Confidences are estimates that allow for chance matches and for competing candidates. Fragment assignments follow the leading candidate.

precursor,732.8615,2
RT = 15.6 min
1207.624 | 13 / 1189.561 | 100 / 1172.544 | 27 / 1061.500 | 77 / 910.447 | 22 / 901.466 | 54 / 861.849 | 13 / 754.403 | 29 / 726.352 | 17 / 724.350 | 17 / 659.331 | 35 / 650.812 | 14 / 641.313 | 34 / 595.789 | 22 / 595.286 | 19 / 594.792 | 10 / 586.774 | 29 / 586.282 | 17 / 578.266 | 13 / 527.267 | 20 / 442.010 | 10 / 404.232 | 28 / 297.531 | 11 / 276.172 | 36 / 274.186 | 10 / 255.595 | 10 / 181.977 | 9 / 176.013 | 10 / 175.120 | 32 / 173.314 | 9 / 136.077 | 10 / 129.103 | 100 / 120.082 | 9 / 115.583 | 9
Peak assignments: y1 = 175.12 | y4 = 527.27 | y5 = 641.31 | y6 = 754.40 | y7 = 901.47 | y8 = 1061.50 | y9 = 1189.56 | y9^2+ = 595.29 | y10^2+ = 659.33 | b2 = 276.17 | b3 = 404.23 | y9-NH3 = 1172.54 | y9-H2O^2+ = 586.28 | y9-NH3^2+ = 586.77 | y10-NH3^2+ = 650.81 | p-NH3^2+ = 724.35 | immonium F = 120.08 | y9^2+ isotope = 595.79
Best candidate: FKQC(+57.02)FLNQSHR (confident)
Modified residues: carbamidomethylation on C4
Calculated monoisotopic mass: 1463.7092 Da
Error: -0.5 ppm
Matched intensity: 68%
Backbone bonds with an ion: 8 of 10
From protein: Mammaglobin-B (SCGB2A1, O75556)
Position in protein: 62-72
Order not fixed by the main ion series: Q8-H10

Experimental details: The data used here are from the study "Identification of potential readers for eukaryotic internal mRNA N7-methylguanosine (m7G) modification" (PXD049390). The sample originates from Homo sapiens. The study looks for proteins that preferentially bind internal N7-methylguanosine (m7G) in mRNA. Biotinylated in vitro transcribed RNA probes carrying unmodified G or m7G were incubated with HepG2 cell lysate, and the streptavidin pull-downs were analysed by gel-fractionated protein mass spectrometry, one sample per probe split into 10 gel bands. Peptides were produced with trypsin as the protease. Data acquired on Orbitrap Fusion Lumos.